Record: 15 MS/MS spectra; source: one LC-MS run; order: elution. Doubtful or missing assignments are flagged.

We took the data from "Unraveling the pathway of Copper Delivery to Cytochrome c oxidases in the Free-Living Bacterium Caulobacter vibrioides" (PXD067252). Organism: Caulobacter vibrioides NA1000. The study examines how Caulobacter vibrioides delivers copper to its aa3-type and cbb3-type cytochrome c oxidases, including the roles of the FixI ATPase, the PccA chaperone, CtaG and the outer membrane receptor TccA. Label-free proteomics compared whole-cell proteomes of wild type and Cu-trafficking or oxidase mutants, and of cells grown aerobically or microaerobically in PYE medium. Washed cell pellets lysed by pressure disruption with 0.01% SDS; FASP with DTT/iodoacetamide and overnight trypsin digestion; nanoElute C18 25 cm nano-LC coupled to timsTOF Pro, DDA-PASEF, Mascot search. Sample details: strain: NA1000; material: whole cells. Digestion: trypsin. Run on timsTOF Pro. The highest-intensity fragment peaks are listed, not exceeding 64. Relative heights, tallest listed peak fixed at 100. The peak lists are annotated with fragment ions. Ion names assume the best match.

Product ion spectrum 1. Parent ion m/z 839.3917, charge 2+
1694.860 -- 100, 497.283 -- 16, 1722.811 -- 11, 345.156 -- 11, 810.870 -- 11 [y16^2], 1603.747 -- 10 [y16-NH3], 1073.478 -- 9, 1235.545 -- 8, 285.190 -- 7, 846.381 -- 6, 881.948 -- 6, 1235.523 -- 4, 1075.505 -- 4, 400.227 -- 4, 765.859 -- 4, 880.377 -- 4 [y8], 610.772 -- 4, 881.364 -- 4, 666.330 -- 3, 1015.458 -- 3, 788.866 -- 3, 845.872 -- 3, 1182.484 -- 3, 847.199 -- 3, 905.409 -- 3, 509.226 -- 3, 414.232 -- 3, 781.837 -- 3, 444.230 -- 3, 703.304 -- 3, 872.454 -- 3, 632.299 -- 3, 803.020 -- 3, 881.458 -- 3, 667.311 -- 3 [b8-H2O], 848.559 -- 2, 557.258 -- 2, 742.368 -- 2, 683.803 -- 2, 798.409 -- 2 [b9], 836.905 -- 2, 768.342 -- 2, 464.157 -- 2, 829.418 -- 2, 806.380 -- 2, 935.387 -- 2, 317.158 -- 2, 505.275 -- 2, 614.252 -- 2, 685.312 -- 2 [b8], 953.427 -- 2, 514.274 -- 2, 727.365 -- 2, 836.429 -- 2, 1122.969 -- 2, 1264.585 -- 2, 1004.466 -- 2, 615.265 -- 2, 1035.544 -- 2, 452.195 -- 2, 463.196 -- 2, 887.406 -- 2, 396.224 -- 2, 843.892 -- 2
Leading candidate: GAAIEGDALTDC[Carbamidomethyl]NTAAK
Confidence in the match: 60%
Observed mass: 1676.769 Da

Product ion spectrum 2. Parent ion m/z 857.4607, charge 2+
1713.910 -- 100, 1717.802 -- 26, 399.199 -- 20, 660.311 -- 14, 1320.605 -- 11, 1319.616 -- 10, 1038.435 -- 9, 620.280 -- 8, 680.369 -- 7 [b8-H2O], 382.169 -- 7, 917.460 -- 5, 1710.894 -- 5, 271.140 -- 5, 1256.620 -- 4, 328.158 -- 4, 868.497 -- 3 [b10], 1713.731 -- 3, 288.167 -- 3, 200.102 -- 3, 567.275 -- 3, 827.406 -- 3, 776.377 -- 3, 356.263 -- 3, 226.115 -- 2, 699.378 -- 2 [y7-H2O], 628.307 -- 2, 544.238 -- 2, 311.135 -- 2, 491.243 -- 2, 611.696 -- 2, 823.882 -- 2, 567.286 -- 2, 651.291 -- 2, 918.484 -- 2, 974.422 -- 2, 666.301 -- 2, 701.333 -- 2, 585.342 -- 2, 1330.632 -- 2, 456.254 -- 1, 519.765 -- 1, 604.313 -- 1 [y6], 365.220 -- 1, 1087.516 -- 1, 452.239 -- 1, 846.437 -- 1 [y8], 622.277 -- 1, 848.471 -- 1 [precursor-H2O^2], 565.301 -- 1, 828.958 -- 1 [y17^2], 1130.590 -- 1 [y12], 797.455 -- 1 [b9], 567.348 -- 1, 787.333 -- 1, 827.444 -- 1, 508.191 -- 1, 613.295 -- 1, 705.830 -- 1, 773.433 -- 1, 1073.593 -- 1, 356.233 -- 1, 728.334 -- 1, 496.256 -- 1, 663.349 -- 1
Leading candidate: GKVVAEGGVAELTAGEAR
Confidence in the match: 90%
Matched intensity: 7%; Observed mass: 1712.907 Da

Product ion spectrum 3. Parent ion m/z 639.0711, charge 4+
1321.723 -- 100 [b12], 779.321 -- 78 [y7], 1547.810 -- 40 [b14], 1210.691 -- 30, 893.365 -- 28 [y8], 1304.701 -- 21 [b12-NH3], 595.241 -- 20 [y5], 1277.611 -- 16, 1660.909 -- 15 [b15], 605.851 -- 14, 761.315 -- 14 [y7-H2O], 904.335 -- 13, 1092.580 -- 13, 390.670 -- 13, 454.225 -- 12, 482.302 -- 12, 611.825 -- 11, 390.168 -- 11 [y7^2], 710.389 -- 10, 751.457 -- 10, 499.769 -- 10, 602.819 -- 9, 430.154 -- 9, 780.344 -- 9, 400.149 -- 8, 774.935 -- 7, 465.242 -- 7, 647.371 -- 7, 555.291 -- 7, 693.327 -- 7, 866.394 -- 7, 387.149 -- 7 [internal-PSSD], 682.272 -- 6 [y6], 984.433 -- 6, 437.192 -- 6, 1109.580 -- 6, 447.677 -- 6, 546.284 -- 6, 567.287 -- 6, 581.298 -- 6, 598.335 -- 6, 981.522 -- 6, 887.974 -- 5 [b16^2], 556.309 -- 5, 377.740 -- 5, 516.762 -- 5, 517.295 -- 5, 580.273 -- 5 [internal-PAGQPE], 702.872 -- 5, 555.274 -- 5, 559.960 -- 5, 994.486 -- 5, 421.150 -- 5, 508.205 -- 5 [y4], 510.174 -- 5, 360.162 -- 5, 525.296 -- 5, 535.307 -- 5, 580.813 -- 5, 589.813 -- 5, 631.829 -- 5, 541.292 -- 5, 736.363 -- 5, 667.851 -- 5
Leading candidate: VLEDNKLRPAGQPELNPSSDMDK
Confidence in the match: 90%
Matched intensity: 48%; Observed mass: 2552.255 Da

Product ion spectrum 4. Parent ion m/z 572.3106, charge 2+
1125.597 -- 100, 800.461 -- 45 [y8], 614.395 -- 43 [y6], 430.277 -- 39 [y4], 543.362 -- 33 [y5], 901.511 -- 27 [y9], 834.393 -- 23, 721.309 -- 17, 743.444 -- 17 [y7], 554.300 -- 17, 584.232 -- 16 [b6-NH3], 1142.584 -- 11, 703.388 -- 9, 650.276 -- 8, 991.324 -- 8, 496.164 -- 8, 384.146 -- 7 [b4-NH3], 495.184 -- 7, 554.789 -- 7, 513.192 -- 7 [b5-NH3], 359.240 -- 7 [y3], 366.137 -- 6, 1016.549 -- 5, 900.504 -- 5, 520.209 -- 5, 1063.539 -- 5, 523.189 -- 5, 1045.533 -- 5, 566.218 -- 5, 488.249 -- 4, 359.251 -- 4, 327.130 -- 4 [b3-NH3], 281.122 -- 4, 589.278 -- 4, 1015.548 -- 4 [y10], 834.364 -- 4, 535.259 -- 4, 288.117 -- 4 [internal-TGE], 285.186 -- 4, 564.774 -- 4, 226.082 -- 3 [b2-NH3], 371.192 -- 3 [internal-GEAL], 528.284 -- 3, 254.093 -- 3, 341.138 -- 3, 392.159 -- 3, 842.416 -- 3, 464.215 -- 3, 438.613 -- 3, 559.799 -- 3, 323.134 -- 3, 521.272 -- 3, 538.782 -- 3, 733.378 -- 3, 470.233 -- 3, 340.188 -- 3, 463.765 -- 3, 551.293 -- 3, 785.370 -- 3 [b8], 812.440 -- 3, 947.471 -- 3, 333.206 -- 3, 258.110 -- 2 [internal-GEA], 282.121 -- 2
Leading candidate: QNTGEALAALR
Confidence in the match: 99%
Matched intensity: 43%; Observed mass: 1142.607 Da

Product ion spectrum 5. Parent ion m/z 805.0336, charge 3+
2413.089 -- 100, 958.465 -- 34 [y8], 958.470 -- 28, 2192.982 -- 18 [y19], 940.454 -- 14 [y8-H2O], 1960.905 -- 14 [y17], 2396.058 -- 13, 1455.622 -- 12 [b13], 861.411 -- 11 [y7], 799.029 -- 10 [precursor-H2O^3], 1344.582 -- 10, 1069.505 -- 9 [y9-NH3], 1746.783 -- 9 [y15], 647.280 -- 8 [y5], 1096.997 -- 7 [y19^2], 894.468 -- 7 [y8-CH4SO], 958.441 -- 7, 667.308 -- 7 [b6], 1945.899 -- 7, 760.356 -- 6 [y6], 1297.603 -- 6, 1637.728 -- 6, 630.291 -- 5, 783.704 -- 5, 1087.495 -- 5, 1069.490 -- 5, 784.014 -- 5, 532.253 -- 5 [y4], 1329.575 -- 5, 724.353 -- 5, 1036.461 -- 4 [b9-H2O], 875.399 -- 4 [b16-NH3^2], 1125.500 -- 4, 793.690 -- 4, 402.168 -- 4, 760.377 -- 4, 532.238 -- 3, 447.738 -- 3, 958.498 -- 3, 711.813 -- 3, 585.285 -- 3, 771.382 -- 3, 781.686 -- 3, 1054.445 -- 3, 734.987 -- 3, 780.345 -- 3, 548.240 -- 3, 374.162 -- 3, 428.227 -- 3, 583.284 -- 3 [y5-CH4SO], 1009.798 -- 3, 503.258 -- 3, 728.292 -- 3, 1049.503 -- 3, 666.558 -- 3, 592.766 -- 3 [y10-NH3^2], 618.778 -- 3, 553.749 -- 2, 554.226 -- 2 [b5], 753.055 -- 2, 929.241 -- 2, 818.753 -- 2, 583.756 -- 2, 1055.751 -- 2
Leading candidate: GYMTTIHSYTGDQPTLDTM[Oxidation]HK
Confidence in the match: 90%
Matched intensity: 39%; Observed mass: 2412.079 Da

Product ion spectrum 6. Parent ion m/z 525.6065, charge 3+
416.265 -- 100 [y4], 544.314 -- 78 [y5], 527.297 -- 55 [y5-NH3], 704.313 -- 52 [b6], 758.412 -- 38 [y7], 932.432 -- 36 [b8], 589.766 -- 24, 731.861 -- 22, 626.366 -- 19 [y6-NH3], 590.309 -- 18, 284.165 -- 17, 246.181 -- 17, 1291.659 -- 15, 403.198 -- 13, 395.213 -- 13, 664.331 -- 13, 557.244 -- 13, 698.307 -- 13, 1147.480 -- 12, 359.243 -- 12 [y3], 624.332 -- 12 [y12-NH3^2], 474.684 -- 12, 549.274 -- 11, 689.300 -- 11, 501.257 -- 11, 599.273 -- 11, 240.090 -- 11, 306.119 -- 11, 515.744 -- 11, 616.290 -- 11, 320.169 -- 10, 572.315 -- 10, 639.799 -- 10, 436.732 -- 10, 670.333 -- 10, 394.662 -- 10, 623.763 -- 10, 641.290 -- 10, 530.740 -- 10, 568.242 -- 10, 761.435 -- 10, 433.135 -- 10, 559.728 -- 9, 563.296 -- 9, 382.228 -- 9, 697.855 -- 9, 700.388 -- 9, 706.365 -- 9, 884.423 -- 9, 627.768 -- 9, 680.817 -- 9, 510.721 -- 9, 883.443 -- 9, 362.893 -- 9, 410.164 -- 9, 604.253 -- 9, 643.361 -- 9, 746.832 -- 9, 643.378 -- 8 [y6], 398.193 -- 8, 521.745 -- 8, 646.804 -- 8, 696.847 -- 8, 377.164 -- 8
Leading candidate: FYQHGAIDVQGIAR
Confidence in the match: 90%
Matched intensity: 41%; Observed mass: 1573.798 Da

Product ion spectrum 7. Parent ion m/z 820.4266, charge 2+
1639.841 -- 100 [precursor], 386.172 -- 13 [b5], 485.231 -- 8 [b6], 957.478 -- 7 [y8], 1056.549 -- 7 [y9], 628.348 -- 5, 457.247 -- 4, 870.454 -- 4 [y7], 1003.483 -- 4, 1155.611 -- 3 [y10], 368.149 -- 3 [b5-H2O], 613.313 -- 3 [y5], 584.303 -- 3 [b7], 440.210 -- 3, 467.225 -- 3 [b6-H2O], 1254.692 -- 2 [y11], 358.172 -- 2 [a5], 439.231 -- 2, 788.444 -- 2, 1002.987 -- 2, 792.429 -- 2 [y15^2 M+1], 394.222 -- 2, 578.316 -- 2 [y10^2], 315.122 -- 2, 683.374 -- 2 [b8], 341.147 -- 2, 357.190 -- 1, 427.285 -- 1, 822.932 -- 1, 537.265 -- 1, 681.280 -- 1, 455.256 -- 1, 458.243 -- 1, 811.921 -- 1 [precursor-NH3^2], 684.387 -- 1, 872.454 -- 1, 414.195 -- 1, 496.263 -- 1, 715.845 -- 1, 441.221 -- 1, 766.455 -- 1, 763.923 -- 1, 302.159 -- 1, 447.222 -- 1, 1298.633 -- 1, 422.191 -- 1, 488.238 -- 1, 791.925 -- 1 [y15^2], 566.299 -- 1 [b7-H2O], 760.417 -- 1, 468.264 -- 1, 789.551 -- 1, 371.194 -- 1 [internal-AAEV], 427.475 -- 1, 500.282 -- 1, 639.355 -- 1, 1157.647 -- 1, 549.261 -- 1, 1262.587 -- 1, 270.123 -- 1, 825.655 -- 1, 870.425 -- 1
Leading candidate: GGAAEVVVSKEGYAFR
Confidence in the match: 90%
Matched intensity: 72%; Observed mass: 1638.839 Da

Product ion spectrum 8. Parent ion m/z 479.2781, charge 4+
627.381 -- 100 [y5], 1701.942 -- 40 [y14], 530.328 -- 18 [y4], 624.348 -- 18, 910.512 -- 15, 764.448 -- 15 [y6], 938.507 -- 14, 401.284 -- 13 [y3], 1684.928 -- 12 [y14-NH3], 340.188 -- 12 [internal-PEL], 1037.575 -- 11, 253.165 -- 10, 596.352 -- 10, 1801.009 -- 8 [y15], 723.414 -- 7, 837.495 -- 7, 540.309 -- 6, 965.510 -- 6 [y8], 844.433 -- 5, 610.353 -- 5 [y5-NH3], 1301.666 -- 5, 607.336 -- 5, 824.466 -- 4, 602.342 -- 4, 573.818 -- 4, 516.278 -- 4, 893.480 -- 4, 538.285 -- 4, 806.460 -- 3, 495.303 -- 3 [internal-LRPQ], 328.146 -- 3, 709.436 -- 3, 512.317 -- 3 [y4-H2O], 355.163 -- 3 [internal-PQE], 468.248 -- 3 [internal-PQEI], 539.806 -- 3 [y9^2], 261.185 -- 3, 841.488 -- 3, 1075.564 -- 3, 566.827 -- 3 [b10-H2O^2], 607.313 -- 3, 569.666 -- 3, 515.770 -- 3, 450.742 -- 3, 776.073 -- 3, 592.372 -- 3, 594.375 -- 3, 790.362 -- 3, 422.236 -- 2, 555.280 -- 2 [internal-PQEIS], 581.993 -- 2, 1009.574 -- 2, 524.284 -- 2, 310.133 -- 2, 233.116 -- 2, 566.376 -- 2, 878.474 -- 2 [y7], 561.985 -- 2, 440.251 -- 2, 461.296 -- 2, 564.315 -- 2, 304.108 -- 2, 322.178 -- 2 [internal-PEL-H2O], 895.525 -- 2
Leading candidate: LVLRPQEISNHPELIR
Confidence in the match: 99%
Matched intensity: 55%; Observed mass: 1913.083 Da

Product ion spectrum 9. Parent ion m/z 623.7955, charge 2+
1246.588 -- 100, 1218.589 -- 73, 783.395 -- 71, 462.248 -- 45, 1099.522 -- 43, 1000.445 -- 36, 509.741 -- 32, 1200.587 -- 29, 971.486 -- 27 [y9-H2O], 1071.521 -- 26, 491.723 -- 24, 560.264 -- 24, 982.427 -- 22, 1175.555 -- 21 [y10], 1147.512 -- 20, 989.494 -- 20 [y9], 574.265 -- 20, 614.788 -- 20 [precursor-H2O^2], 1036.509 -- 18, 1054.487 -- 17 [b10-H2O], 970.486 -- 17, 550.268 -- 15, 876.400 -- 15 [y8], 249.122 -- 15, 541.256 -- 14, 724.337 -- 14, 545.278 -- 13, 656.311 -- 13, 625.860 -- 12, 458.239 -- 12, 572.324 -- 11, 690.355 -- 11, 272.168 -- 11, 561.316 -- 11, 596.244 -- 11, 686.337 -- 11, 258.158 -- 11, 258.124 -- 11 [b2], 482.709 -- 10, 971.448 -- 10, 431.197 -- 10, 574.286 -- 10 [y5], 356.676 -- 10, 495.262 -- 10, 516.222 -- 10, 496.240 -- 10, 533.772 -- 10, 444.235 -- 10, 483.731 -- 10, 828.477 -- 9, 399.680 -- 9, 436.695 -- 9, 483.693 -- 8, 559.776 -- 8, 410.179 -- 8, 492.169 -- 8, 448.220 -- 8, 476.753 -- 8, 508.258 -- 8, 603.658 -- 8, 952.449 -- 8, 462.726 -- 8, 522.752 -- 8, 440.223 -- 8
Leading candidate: AWLAC[Carbamidomethyl]AIGNDR
Confidence in the match: 90%
Matched intensity: 12%; Observed mass: 1245.576 Da

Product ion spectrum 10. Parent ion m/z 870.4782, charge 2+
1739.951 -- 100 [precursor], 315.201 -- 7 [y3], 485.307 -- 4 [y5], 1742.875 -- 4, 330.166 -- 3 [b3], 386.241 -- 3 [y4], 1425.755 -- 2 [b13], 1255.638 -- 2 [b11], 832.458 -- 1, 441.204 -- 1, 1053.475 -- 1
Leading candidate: TVEVEVVRLDDVAPAK
Confidence in the match: 90%
Matched intensity: 94%; Observed mass: 1738.942 Da

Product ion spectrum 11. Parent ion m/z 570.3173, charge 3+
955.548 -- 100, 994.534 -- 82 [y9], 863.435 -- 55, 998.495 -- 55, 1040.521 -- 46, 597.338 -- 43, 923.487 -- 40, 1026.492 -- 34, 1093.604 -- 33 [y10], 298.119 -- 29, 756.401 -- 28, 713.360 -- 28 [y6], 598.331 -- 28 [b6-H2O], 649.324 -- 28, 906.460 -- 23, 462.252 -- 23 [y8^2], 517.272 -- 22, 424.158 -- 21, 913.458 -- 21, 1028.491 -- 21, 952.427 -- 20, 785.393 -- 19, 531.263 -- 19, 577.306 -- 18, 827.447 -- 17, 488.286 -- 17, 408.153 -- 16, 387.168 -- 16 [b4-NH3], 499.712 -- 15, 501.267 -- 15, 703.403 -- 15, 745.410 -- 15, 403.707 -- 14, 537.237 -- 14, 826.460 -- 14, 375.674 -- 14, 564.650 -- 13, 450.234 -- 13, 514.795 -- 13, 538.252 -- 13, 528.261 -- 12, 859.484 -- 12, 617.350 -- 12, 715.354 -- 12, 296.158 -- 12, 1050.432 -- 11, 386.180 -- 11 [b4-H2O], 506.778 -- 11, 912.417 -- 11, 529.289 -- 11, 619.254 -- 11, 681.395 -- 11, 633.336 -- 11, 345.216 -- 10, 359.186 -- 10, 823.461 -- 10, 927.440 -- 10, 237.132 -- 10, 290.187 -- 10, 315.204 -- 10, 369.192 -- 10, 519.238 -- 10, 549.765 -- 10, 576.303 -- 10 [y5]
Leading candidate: QAGFLVVAPLHVDSQK
Confidence in the match: 90%
Matched intensity: 17%; Observed mass: 1707.930 Da

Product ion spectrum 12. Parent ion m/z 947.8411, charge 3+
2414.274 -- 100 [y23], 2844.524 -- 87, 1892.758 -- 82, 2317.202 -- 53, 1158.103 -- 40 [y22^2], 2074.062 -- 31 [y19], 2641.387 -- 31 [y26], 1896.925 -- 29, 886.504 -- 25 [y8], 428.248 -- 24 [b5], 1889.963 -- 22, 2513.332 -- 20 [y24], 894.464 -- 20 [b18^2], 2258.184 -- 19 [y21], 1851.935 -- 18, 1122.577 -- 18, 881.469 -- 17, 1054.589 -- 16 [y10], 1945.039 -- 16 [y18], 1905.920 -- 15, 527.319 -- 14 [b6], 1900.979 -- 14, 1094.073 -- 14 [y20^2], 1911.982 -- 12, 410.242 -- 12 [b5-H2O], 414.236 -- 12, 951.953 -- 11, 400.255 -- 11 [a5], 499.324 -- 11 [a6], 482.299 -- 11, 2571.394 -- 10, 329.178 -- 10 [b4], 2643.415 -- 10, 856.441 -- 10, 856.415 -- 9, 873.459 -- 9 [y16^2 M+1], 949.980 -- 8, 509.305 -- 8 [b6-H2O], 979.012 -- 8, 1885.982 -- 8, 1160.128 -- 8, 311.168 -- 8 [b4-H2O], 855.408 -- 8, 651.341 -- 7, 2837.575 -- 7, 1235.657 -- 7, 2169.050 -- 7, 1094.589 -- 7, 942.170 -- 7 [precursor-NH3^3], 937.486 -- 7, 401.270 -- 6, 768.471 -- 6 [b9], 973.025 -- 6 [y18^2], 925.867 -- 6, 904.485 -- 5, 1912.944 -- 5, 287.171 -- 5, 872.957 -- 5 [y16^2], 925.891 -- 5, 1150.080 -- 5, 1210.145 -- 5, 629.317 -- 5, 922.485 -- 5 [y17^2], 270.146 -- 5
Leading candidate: LSAGVVGALETVHITSHDPAPPPVSYVK
Confidence in the match: 90%
Matched intensity: 45%; Observed mass: 2840.501 Da

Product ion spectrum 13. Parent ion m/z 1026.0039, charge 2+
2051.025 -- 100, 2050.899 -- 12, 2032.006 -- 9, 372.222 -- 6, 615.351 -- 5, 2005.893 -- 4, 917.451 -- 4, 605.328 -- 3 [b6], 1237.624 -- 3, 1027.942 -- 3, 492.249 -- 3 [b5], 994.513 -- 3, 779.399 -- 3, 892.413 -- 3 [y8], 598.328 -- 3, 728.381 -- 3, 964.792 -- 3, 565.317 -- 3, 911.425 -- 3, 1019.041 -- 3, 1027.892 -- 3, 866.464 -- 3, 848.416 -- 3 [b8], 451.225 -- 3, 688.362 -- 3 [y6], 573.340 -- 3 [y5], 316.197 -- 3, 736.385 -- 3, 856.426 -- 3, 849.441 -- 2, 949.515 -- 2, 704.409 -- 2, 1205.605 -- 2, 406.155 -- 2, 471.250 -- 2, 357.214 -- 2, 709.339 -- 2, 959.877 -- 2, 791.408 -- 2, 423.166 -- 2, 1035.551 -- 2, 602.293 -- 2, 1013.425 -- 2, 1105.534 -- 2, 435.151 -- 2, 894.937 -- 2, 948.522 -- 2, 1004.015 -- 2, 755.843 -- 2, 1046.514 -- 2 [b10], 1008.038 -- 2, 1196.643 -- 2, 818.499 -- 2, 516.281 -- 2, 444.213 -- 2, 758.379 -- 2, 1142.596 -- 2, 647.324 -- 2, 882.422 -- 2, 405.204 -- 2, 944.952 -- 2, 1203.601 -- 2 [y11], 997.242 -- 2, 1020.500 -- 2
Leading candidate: ASGLYLDQPTLGM[Oxidation]DLADVR
Confidence in the match: 90%
Matched intensity: 8%; Observed mass: 2049.993 Da

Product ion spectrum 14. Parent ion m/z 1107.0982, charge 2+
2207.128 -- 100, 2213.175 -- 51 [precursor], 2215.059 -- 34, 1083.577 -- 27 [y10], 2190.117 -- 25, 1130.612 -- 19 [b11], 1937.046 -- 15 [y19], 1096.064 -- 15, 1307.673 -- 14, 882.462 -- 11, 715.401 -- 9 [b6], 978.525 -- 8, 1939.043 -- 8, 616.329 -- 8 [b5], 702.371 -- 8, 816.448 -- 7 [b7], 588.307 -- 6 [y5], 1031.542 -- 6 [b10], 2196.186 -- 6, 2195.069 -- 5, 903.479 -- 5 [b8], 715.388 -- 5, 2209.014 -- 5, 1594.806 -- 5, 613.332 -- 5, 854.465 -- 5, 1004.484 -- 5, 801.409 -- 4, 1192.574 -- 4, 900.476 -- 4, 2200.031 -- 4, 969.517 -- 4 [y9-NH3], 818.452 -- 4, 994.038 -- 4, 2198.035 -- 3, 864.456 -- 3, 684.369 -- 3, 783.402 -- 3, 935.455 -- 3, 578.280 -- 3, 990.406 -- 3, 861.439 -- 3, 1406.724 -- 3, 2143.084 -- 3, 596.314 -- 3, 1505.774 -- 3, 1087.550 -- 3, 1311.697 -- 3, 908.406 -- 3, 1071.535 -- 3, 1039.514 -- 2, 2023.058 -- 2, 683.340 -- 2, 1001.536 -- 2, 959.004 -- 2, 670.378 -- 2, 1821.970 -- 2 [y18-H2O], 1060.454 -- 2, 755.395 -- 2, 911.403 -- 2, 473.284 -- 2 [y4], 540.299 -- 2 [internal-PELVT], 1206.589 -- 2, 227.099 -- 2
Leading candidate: YLPELVTSGAVPVEAVDQAVR
Confidence in the match: 90%
Matched intensity: 31%; Observed mass: 2212.182 Da

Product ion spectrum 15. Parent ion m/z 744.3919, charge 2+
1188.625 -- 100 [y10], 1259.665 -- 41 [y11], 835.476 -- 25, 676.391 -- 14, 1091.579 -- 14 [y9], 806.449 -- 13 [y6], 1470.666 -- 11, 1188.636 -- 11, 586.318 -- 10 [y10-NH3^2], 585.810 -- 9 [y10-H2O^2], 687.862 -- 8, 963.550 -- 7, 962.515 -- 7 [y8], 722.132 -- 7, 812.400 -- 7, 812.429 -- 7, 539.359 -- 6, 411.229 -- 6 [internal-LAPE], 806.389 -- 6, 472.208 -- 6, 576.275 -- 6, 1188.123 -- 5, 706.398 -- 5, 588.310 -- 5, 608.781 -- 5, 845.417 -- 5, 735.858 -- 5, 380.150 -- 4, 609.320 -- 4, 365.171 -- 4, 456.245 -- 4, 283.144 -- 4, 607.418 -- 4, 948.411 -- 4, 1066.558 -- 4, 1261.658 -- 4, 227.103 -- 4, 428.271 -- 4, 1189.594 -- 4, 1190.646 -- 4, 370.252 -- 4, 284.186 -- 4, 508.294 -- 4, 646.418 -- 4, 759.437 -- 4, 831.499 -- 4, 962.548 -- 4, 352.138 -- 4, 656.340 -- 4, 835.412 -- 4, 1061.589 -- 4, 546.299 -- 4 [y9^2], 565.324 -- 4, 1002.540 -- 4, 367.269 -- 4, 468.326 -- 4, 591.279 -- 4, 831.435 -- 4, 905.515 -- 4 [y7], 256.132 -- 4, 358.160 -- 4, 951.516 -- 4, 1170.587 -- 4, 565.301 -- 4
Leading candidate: DLAPEGVEIEIFR
Confidence in the match: 98%
Matched intensity: 42%; Observed mass: 1486.769 Da